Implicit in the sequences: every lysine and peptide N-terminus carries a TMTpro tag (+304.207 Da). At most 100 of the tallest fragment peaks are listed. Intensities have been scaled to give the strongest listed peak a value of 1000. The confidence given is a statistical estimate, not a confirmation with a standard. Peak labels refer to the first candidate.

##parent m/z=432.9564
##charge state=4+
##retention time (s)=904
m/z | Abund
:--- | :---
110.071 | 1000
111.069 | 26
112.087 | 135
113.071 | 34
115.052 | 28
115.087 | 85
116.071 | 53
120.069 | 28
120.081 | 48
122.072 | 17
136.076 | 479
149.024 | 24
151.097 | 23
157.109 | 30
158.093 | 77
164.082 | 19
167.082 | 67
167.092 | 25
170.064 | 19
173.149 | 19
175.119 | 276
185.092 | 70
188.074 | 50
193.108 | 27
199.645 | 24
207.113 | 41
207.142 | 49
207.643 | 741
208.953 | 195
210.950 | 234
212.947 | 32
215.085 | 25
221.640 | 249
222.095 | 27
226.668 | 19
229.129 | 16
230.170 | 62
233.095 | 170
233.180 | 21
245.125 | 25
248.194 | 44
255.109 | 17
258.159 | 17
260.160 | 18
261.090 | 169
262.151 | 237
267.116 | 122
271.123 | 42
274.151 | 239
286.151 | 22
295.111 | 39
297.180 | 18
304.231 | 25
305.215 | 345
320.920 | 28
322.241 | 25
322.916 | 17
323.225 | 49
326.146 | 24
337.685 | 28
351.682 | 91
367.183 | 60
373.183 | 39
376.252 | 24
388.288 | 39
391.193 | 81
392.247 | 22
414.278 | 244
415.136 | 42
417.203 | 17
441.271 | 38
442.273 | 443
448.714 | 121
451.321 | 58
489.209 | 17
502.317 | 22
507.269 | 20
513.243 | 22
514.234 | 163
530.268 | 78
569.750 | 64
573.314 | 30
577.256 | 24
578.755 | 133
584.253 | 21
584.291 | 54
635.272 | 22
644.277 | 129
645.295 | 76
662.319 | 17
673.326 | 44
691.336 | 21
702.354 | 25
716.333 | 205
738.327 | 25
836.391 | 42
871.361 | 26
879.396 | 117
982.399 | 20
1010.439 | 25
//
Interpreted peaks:
- y1, 175.119
- y2, 262.151
- y3, 391.193
- y4(2+), 274.151
- y5, 662.319
- y6(2+), 367.183
- y6(3+), 245.125
- y7(2+), 448.714
- y8(2+), 514.234
- y9(2+), 578.755
- y10(2+), 644.277
- b1, 442.273
- b1(2+), 221.640
- b2, 573.314
- b3, 702.354
- b3(2+), 351.682
- b4(2+), 417.203
- y1-H2O, 157.109
- y1-NH3, 158.093
- y3-H2O, 373.183
- y4-NH3, 530.268
- y5-NH3, 645.295
- y6-NH3, 716.333
- y7-NH3, 879.396
- y8-NH3, 1010.439
- y9-H2O(2+), 569.750
- y10-H2O(2+), 635.272
- a1, 414.278
- int ME-CO, 233.095
- int ME, 261.090
- int MY-CO, 267.116
- int RE, 286.151
- int MY, 295.111
- H immonium, 110.071
- R-NH3 immonium, 112.087
- Y immonium, 136.076
- tag ion, 305.215
Leading candidate: HMEMYADRESR - secure
PTMs: only the fixed ones
Molecular formula: C65[13C]7H114N20[15N]2O23S2
Precursor mass error: -4.6 ppm
Share of listed intensity explained: 65%
Bond coverage: 10 of 10
Protein match: Acetyl-CoA carboxylase 1 (ACACA, Q13085)
Residues: 2104-2114
Species: Homo sapiens
Measured neutral mass: 1727.796 Da

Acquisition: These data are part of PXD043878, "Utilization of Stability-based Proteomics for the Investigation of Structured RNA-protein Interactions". Sample source (organism): Homo sapiens. The sample: strain: LNCaP; material: nuclear lysate. The protease used was trypsin. The measurements used Orbitrap Exploris 480 as the mass spectrometer and HCD for fragmentation.